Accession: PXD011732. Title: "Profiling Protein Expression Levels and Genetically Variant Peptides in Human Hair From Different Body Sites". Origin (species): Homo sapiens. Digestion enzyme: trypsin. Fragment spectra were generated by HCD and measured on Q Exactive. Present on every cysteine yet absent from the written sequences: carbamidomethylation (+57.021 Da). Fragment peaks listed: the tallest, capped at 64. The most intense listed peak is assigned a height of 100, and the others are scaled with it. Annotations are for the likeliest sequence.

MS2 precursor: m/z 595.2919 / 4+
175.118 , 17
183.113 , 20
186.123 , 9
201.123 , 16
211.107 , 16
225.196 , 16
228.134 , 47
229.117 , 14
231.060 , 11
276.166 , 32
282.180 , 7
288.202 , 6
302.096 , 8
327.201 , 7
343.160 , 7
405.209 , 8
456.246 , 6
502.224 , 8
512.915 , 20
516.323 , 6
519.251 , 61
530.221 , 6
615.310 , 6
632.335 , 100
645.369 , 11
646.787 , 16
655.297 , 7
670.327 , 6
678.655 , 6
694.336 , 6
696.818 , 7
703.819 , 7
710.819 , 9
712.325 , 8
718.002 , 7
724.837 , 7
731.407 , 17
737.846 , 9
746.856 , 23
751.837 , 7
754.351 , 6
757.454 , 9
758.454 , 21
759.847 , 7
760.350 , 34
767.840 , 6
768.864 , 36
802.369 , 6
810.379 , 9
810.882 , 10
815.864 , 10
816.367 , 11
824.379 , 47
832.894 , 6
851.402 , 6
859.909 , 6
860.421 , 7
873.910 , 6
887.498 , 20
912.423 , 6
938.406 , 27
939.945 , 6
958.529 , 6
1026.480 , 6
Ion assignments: 175.118 is y_1, 276.166 is y_2, 405.209 is y_3, 519.251 is y_4, 632.335 is y_5, 731.407 is y_6, 768.864 is y_13++, 912.423 is y_16++, 1026.480 is y_18++, 228.134 is b_2, 327.201 is b_3, 456.246 is b_4, 502.224 is y_4-NH3, 615.310 is y_5-NH3, 760.350 is y_13-NH3++, 211.107 is b_2-NH3, 183.113 is internal TV-H2O, 201.123 is internal TV, 229.117 is internal VE, 343.160 is internal NVE
Proposed peptide: LNVEVDTAPTVDLNQVLNETR + a calcium ion in place of two protons (+37.947 Da) (site open), 0.90
Source protein: Keratin, type I cuticular Ha4 (KRT34, O76011)
Location: 209-229